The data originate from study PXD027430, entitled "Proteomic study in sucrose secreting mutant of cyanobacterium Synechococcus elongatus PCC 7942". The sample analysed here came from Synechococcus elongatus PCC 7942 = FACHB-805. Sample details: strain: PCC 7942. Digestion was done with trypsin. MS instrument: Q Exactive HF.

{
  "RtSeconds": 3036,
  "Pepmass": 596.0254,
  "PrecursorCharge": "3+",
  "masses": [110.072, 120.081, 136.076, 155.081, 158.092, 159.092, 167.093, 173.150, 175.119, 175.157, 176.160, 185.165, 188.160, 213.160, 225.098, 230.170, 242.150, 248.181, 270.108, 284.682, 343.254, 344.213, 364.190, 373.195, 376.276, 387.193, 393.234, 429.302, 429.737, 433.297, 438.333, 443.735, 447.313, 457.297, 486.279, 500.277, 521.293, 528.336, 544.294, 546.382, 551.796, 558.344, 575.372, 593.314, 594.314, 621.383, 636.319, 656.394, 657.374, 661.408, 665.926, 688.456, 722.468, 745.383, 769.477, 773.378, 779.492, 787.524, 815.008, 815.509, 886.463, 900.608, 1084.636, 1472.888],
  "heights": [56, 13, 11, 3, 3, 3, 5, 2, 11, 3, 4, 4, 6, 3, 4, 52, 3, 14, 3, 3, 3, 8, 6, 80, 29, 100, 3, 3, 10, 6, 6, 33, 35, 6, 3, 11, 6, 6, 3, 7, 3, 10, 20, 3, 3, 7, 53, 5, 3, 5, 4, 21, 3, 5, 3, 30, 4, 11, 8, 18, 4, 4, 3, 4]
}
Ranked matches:
  [TMT6plex]-YQDHLLVLQAK[TMT6plex] (99%)
Formula: C77[13C]8H138N18[15N]2O21 | Monoisotopic mass: 1785.0554 Da | Matched intensity: 63% | Cleavages seen: 10 of 10 | Species: Synechococcus elongatus | Observed mass: 1785.054 Da | Order not fixed by the main ion series: none
Assignments:
m/z 110.072: H immonium
m/z 136.076: Y immonium
m/z 185.165: internal-LV-28
m/z 213.160: internal-LV
m/z 230.170: tag ion
m/z 242.150: internal-LQ
m/z 376.276: y1
m/z 387.193: b4^2
m/z 393.234: b1
m/z 429.302: y2-18
m/z 443.735: b5^2
m/z 447.313: y2
m/z 500.277: b6^2
m/z 521.293: b2
m/z 558.344: y3-17
m/z 575.372: y3
m/z 636.319: b3
m/z 688.456: y4
m/z 745.383: a4
m/z 773.378: b4
m/z 787.524: y5
m/z 886.463: b5
m/z 900.608: y6
Apparently also in the isolation window: [TMT6plex]-NLAQIK[TMT6plex]DLGK[TMT6plex], 3+, precursor 596.38. Ions: y2 433.297, b2 457.297, b3 528.336, y3 546.382, b4 656.394, y4 661.408, b5 769.477